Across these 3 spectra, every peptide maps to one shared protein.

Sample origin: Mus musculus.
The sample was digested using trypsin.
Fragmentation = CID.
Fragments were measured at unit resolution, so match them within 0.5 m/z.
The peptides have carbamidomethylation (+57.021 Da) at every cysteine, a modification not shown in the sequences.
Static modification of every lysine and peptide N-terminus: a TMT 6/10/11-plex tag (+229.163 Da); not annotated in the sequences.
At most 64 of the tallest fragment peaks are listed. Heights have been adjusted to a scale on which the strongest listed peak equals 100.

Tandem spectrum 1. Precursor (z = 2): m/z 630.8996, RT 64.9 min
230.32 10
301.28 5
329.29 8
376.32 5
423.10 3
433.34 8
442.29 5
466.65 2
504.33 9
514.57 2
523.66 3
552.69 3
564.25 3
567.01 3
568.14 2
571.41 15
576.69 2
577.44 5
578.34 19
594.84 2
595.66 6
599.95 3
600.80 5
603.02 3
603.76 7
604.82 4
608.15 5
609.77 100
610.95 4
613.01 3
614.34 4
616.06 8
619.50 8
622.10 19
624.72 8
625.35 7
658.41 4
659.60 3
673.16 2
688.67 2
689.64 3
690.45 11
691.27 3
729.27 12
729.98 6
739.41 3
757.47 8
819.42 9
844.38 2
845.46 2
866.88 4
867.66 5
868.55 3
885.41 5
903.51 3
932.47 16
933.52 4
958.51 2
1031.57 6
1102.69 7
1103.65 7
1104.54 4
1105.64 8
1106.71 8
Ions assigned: 301.28 is a1 | 329.29 is b1 | 376.32 is y1 | 442.29 is b2 | 504.33 is y2 | 571.41 is b3 | 622.10 is precursor-H2O(2+) | 658.41 is b4 | 690.45 is y4 | 691.27 is y4 isotope | 739.41 is b5-H2O | 757.47 is b5 | 819.42 is y5 | 932.47 is y6 | 933.52 is y6 isotope
Possible sequences:
* VLESVQK, probability 99%

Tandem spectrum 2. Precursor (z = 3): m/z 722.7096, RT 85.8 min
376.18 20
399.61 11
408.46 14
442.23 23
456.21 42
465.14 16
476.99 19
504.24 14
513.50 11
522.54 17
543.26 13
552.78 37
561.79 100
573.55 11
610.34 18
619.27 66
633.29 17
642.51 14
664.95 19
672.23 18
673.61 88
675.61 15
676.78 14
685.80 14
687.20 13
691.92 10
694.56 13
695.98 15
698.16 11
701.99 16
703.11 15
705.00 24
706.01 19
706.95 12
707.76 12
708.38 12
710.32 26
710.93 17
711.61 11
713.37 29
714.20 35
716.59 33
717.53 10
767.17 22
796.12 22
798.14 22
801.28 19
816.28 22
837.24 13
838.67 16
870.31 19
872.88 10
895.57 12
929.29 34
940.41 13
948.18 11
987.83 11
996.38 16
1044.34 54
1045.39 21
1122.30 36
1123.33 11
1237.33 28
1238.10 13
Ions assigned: 513.50 is y8(2+) or b8-H2O(2+) | 522.54 is b8(2+) | 543.26 is b3 | 561.79 is y9(2+) | 619.27 is y10(2+) | 672.23 is b4 | 675.61 is y11(2+) | 685.80 is b11(2+) | 716.59 is precursor-H2O(3+) | 767.17 is b12(2+) | 796.12 is y6 | 816.28 is b6 | 929.29 is b7 | 996.38 is b16(2+) | 1044.34 is b8 | 1045.39 is b8 isotope | 1122.30 is y9 | 1123.33 is y9 isotope | 1237.33 is y10
Possible sequences:
* SLLEGSIDPTQYEDTLR, probability 99%

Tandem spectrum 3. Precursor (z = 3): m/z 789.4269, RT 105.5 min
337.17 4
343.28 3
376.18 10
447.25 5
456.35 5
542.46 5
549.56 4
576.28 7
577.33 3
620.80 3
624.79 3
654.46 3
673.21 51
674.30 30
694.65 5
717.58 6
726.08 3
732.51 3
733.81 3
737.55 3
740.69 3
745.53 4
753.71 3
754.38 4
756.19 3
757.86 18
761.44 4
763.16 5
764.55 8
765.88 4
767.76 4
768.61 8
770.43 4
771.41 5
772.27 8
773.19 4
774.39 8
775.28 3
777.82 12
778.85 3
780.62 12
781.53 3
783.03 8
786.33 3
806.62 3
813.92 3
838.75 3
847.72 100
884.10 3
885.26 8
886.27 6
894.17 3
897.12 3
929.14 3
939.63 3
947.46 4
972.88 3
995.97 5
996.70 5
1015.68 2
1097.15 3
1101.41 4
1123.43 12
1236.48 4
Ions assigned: 376.18 is y1 | 447.25 is y2 | 576.28 is y3 | 577.33 is y3 isotope | 673.21 is y4 | 674.30 is y4 isotope | 772.27 is b5 | 773.19 is b5 isotope | 786.33 is y5 | 847.72 is b13(2+) | 995.97 is b16(2+) | 1101.41 is b8
Possible sequences:
* GQEDLLSEFGQFLPEAK, probability 99%

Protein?
Paired amphipathic helix protein Sin3b (Sin3b, Q62141).

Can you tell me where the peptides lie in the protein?
GQEDLLSEFGQFLPEAK (215-231), VLESVQK (466-472), SLLEGSIDPTQYEDTLR (794-810).

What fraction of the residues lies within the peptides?
41 of 1098 residues, which is 4%.